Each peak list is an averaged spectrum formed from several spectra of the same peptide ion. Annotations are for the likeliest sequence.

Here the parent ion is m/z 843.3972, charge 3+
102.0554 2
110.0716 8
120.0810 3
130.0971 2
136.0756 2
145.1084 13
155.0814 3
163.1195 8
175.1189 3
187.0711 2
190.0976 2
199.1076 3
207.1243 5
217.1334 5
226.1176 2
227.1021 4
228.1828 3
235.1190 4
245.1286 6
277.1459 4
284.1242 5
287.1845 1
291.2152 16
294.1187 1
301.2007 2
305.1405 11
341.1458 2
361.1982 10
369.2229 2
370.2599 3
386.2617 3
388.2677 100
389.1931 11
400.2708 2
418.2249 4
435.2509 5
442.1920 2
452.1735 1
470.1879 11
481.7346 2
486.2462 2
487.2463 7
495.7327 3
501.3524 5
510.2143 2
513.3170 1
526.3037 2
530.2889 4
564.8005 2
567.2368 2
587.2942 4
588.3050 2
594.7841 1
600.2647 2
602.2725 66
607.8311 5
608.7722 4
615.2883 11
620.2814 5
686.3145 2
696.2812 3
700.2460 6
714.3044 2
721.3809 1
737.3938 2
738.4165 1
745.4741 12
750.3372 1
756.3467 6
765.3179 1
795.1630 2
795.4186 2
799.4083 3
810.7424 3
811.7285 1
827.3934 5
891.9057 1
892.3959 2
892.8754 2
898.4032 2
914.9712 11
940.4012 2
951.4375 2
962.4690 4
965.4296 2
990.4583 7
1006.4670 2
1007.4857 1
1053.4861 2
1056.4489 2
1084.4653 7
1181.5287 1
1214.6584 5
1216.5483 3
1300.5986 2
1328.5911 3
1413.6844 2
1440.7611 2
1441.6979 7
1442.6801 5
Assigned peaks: 291.22 y1, 388.27 y2, 501.35 y3, 745.47 y5, 1214.66 y10, 607.83 y10(2+), 1440.76 y12, 914.97 y16(2+), 305.14 b1, 418.22 b2, 700.25 b4, 370.26 y2-H2O, 487.25 b3-H3PO4, 602.27 b4-H3PO4, 756.35 b6-H3PO4, 990.46 b8-H3PO4, 495.73 b8-H3PO4(2+), 1216.55 b10-H3PO4, 750.34 b13-H3PO4(2+), 891.91 b16-H3PO4(2+), 965.43 b17-H3PO4(2+), 277.15 a1, 810.74 prec-H3PO4(3+), 155.08 internal PG, 187.07 internal GE, 199.11 internal PE-CO, 207.12 internal PH-CO, 217.13 internal PF-CO, 227.10 internal PE, 235.12 internal PH, 245.13 internal PF, 284.12 internal EPG, 341.15 internal PGEG, 389.19 internal PGPH, 470.19 internal PGEGE, 486.25 internal PGPHP, 510.21 internal PEPGE, 567.24 internal PEPGEG, 615.29 internal PGPHPE, 102.06 immonium E, 110.07 immonium H, 120.08 immonium F, 145.11 intact tag, 892.40 b16-H3PO4(2+)+i
Matches:
1. (itraq4)-C(cam)LS(ph)DPGPHPEPGEGEPFIPK(itraq4): secure, 99%
Formula: C104[13C]6H167N26[15N]2O36PS
Share of listed intensity explained: 72%
Protein: Sodium/hydrogen exchanger 1 (Slc9a1, Q61165)
Position in protein: 799-818

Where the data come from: Organism(s): Mus musculus. Peptides were fragmented with HCD.